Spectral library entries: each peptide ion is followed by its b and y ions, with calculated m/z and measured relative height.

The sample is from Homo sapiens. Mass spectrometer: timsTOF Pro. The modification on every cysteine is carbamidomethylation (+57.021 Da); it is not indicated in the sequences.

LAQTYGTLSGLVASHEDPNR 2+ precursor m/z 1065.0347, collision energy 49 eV
313.187	73	b3
386.215	54	y3
414.235	100	b4
501.242	72	y4
630.284	45	y5
735.367	68	b7
767.343	90	y6
848.451	35	b8
854.375	22	y7
925.412	57	y8
935.483	46	b9
1024.481	27	y9
1137.565	56	y10
1194.586	30	y11
1281.618	43	y12
1394.702	54	y13
1499.785	70	b15

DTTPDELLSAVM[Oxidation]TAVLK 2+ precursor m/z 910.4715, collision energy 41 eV
359.265	59	y3
430.302	35	y4
531.350	48	y5
659.252	100	b6
678.385	43	y6
772.336	24	b7
777.454	63	y7
848.491	19	y8
885.420	73	b8
935.523	53	y9
1043.489	42	b10
1048.607	22	y10
1161.691	33	y11
1289.593	28	b12

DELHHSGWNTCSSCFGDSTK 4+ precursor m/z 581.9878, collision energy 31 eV
335.193	58	y3
450.219	37	y4
481.709	66	b8(2+)
494.706	24	y9(2+)
495.220	39	b4
507.241	38	y5
538.731	92	b9(2+)
589.255	42	b10(2+)
632.279	30	b5
654.309	100	y6
719.311	31	b6
814.340	32	y7
901.372	19	y8
962.411	15	b8
988.404	31	y9
1076.454	37	b9

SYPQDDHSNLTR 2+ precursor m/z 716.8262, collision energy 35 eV
590.326	58	y5
727.385	50	y6
842.411	55	y7
957.438	100	y8
1085.497	26	y9
1182.550	21	y10

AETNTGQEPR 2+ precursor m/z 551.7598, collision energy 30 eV
401.214	62	y3
416.178	47	b4
529.273	73	y4
586.294	100	y5
687.342	79	y6
801.385	57	y7
902.433	64	y8

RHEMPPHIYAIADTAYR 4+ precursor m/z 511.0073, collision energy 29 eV
277.629	54	b4(2+)
326.155	42	b5(2+)
338.182	38	y2
374.682	59	b6(2+)
409.219	31	y3
423.210	11	b3
443.211	100	b7(2+)
499.753	35	b8(2+)
510.267	33	y4
554.250	90	b4
581.285	37	b9(2+)
616.803	43	b10(2+)
625.294	47	y5
651.303	23	b5
673.345	48	b11(2+)
696.331	89	y6
744.386	50	y13(2+)
766.377	29	b13(2+)
809.415	27	y7
880.452	20	y8
885.415	57	b7
998.499	19	b8
1043.516	29	y9

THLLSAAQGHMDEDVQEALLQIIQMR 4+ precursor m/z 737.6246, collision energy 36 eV
306.159	82	y2
352.198	100	b3
394.726	87	y6(2+)
508.767	93	b10(2+)
547.302	52	y4
660.386	80	y5
753.836	83	b14(2+)
788.445	74	y6
803.370	66	b15(2+)
822.447	62	b8
901.529	74	y7
931.921	93	b17(2+)
967.439	35	b18(2+)
1023.981	63	b19(2+)
1605.733	34	b15

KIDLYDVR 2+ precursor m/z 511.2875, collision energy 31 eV
274.187	66	y2
389.214	73	y3
665.362	99	y5
780.389	32	y6
893.473	100	y7

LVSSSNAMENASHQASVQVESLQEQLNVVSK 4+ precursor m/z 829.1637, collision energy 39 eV
234.145	99	y2
333.213	100	y3
387.224	64	b4
588.299	25	b6
659.409	32	y6
687.367	44	y12(2+)
787.467	93	y7
916.510	96	y8
1044.568	84	y9
1199.569	69	b23(2+)

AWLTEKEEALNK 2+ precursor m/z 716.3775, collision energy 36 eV
258.124	69	b2
445.277	85	y4
472.255	53	b4
831.457	100	y7
960.500	73	y8
987.478	25	b8
1058.515	38	b9
1061.547	48	y9
1174.631	67	y10

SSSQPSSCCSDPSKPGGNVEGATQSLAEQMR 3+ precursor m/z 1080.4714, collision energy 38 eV
390.162	76	b4
563.261	100	y4
574.247	53	b6
634.298	80	y5
661.279	19	b7
872.918	100	y17(2+)
936.965	77	y18(2+)
962.472	60	y8
981.340	46	b9
1024.918	67	b20(2+)
1029.008	63	y20(2+)
1063.520	45	y9
1183.399	49	b11
1191.579	77	y11
1425.626	52	y27(2+)

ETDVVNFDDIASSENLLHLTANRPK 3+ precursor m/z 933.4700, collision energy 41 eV
346.124	59	b3
445.193	28	b4
514.310	53	y4
525.314	27	y9(2+)
544.261	40	b5
585.347	38	y5
638.878	35	y11(2+)
658.304	22	b6
686.394	29	y6
746.915	51	y13(2+)
790.431	43	y14(2+)
799.478	100	y7
805.373	21	b7
825.950	35	y15(2+)
882.492	30	y16(2+)
920.400	21	b8
936.537	16	y8
940.005	54	y17(2+)
997.519	44	y18(2+)
1035.427	15	b9
1049.621	25	y9
1071.053	48	y19(2+)
1128.074	99	y20(2+)
1148.511	25	b10
1162.705	24	y10
1177.609	42	y21(2+)
1219.548	16	b11
1227.143	17	y22(2+)
1276.748	25	y11
1284.656	38	y23(2+)
1650.892	7	y15

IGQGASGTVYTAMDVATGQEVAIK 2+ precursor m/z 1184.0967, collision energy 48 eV
331.234	95	y3
356.193	100	b4
514.262	68	b6
672.331	30	b8
744.425	40	y7
771.400	51	b9
845.473	31	y8
916.510	55	y9
934.463	57	b10
1015.578	47	y10
1035.510	60	b11
1106.548	20	b12
1130.605	45	y11
1237.588	61	b13
1261.646	66	y12
1332.683	16	y13
1451.683	51	b15

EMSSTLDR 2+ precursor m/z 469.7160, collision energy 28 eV
403.230	57	y3
504.278	34	y4
591.310	100	y5
649.286	51	b6
678.342	99	y6
809.382	85	y7